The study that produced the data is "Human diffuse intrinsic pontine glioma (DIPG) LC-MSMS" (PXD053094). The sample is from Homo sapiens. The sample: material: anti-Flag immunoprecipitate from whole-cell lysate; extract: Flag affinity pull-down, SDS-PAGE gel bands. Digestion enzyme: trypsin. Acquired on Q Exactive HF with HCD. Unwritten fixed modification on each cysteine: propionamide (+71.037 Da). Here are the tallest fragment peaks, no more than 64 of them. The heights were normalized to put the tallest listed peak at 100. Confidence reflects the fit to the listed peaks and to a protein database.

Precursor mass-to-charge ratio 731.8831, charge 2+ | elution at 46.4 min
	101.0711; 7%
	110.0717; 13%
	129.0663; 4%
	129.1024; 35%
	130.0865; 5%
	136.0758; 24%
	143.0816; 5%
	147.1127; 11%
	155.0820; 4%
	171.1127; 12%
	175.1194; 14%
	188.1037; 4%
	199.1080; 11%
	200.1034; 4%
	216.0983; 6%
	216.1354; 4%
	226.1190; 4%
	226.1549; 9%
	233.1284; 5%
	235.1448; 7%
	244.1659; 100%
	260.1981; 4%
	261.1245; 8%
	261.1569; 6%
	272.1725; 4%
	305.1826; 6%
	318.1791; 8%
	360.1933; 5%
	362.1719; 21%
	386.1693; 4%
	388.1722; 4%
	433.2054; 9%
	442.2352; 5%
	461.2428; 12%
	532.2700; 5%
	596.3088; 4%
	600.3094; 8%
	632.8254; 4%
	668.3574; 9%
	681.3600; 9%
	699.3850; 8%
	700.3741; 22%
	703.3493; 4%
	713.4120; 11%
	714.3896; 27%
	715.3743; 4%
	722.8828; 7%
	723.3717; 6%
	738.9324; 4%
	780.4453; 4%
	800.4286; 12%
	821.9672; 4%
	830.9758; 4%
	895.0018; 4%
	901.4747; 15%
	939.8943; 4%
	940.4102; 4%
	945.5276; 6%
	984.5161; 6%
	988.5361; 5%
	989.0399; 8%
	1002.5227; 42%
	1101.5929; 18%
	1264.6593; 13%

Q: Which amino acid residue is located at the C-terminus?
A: K, lysine.

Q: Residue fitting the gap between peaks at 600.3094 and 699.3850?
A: The separation is 99.0756, consistent with valine (V) at residue mass 99.0684.

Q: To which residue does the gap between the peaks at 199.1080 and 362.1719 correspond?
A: The residue matching the gap of 163.0639 is tyrosine (Y), residue mass 163.0633.

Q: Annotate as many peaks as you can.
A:
1002.5227  y10
129.1024  y1-H2O
136.0758  Imm-Y
362.1719  b3
1101.5929  y11
901.4747  y9
110.0717  Imm-H
1264.6593  y12
800.4286  y8
171.1127  a2
461.2428  b4
147.1127  y1
199.1080  b2
681.3600  y13 2+
600.3094  y6
261.1245  int PY
699.3850  y7
722.8828  parent-H2O 2+
723.3717  parent-NH3 2+
305.1826  y3
984.5161  y10-H2O
442.2352  y4
233.1284  int PY-CO
130.0865  y1-NH3
360.1933  int PYV
632.8254  y12 2+

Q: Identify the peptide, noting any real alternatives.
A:
* TPYVTTTVSAHSAK, 0.99